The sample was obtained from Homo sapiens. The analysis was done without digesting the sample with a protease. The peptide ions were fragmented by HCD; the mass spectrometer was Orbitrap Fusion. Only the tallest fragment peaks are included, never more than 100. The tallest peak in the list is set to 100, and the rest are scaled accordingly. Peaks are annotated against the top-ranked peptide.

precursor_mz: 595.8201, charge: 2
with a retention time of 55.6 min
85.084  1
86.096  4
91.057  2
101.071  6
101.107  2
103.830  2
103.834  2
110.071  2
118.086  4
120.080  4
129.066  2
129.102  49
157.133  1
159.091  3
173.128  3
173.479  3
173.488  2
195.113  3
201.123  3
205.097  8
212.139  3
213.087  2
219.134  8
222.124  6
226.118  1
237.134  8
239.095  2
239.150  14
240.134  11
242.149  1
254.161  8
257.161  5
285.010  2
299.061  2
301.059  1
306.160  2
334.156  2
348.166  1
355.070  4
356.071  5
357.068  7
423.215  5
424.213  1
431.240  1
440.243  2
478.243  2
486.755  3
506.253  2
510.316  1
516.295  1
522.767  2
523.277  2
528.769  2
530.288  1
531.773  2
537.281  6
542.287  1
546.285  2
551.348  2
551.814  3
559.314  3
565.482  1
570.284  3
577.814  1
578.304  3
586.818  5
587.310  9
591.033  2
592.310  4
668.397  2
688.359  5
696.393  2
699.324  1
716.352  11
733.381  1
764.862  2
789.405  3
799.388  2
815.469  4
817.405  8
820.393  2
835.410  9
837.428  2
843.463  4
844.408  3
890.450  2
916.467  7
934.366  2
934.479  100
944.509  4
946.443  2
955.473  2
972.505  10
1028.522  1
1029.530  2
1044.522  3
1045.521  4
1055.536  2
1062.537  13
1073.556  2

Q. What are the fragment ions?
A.
ion	m/z
y1	118.086
y2	219.134
y6	837.428
y7	934.479
y8	1062.537
y8^2	531.773
b2	257.161
b4	510.316
b5	696.393
b6	843.463
b7	972.505
b7^2	486.755
b8	1073.556
b8^2	537.281
y2-H2O	201.123
y6-NH3	820.393
y7-H2O	916.467
y8-H2O	1044.522
y8-H2O^2	522.767
b2-H2O	239.150
b2-NH3	240.134
b7-NH3	955.473
b7-NH3^2	478.243
b8-H2O	1055.536
b8-NH3^2	528.769
a1	101.107
a5	668.397
a6	815.469
a7	944.509
precursor-H2O^2	586.818
precursor-NH3^2	587.310
internal QP	226.118
internal PR	254.161
internal WF-CO	306.160
internal WF	334.156
internal PRW	440.243
internal PRWFE	716.352
internal PRWFET	817.405
immonium Q	101.071
immonium F	120.080
immonium W	159.091

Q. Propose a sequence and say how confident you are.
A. KQPRWFETV (99%)

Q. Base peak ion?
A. The annotation at m/z 934.479 is y7, which stands for the last 7 residues (PRWFETV), charge 1+.

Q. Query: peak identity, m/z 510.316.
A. m/z 510.316 is due to b4, that is, the first 4 residues (KQPR), charge 1+.